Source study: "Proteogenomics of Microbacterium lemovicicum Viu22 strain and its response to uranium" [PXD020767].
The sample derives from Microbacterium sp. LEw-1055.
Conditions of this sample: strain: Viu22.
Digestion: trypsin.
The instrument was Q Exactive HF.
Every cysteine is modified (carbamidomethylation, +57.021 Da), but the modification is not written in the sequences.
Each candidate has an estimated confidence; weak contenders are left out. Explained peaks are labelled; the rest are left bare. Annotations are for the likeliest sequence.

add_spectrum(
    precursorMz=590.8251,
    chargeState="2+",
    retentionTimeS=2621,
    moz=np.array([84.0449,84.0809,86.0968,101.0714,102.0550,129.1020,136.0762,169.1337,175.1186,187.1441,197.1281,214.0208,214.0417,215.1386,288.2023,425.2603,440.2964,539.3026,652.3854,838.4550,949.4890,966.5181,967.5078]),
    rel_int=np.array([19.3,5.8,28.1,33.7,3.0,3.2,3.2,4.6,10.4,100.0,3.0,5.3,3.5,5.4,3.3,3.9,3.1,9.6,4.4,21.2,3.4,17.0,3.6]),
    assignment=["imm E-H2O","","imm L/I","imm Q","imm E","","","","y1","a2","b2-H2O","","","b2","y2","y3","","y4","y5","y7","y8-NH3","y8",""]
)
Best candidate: TIQGEINHLR - high
Modified residues: none
Molecular formula: C50H85N17O16
Explained intensity: 89%
Backbone bonds with an ion: 7 of 9
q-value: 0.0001